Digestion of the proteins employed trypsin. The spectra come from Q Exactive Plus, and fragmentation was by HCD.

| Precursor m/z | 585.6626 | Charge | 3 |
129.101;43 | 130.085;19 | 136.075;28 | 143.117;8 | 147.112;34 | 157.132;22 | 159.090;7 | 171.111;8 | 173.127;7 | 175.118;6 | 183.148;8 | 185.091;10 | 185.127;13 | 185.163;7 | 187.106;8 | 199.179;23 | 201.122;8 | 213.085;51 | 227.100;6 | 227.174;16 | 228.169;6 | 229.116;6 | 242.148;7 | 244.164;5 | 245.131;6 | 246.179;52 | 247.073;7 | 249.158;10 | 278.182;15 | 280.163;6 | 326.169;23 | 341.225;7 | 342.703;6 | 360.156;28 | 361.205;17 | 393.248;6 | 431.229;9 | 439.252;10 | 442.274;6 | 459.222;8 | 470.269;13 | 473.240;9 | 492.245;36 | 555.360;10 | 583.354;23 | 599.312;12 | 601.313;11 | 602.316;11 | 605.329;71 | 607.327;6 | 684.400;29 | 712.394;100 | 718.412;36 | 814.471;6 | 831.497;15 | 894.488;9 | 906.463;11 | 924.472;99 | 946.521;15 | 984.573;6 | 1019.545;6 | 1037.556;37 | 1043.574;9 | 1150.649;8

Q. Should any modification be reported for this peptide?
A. Negative.

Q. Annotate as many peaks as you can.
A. 129.101 -> y1-H2O, 130.085 -> y1-NH3, 147.112 -> y1, 157.132 -> a2, 185.091 -> internal PD-CO, 185.127 -> b2, 199.179 -> internal LI-CO, 201.122 -> internal DL-CO, 213.085 -> internal PD, 227.100 -> internal EP, 227.174 -> internal LI, 228.169 -> y2-H2O, 229.116 -> internal DL, 245.131 -> internal IM, 246.179 -> y2, 247.073 -> internal MD, 326.169 -> internal PDL, 341.225 -> b3, 360.156 -> internal IMD, 361.205 -> y3, 439.252 -> internal PDLI, 442.274 -> a4, 459.222 -> internal IMDV, 470.269 -> b4, 473.240 -> internal IIMD, 492.245 -> y4, 555.360 -> a5, 583.354 -> b5, 605.329 -> y5, 684.400 -> a6, 712.394 -> b6, 718.412 -> y6, 814.471 -> y7-NH3, 831.497 -> y7, 906.463 -> b8-H2O, 924.472 -> b8, 946.521 -> y8, 1019.545 -> b9-H2O, 1037.556 -> b9, 1043.574 -> y9, 1150.649 -> b10

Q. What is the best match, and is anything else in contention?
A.
#1 LARELEPDLIIMDVK (99%)